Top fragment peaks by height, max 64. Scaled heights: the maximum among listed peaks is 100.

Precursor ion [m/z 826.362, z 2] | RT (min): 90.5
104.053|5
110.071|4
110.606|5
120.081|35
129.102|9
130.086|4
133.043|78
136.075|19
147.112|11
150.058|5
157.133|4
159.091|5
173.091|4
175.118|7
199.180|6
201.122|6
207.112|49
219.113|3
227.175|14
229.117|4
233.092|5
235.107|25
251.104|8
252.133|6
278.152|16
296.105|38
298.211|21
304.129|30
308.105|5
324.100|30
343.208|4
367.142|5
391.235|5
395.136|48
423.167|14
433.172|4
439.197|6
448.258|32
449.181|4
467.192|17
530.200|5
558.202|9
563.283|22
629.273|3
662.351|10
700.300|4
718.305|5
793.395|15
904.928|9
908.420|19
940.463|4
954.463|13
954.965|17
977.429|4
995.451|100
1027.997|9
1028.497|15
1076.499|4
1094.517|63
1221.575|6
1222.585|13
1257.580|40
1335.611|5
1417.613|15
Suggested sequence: SFC[Carbamidomethyl]YVSDMVDGLMK
Match probability: 99%
Modifications: carbamidomethylation on C3 | Monoisotopic mass: 1650.7092 Da | Backbone bonds with an ion: 12 of 13 | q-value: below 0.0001 | From protein: UDP-glucuronate decarboxylase (AXG93_812s1140, A0A176VXS0) | Protein positions: 243-256 | Measured neutral mass: 1650.709 Da | Order not shown by the fragments: S1-F2
Peaks accounted for: {"y1": 147.112, "y2": 278.152, "y3": 391.235, "y4": 448.258, "y5": 563.283, "y6": 662.351, "y7": 793.395, "y8": 908.420, "y9": 995.451, "y10": 1094.517, "y11": 1257.580, "y12": 1417.613, "b2": 235.107, "b3": 395.136, "b4": 558.202, "y1-H2O": 129.102, "y1-NH3": 130.086, "y9-H2O": 977.429, "y10-H2O": 1076.499, "y12-H2O++": 700.300, "a2": 207.112, "a3": 367.142, "internal-C[Carbamidomethyl]Y-CO": 296.105, "internal-FC[Carbamidomethyl]": 308.105, "internal-C[Carbamidomethyl]Y": 324.100, "internal-C[Carbamidomethyl]YV": 423.167, "internal-VSDM": 433.172, "immonium M": 104.053, "immonium F": 120.081, "immonium C(cam)": 133.043, "immonium Y": 136.075}

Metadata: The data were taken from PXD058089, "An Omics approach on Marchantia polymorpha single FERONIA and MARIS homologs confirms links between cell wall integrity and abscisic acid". In terms of species, the sample is from Marchantia polymorpha. Conditions of this sample: run type: fraction series; material: thallus with rhizoids; pooled conditions: Tak-1, Tak-2, Mpfer-1, Mpmri-1; extract: strong cation exchange fractionation; fraction: SCX fraction 8. The proteins were cleaved with trypsin. Instrument used: Q Exactive Plus. Fragmentation used: HCD.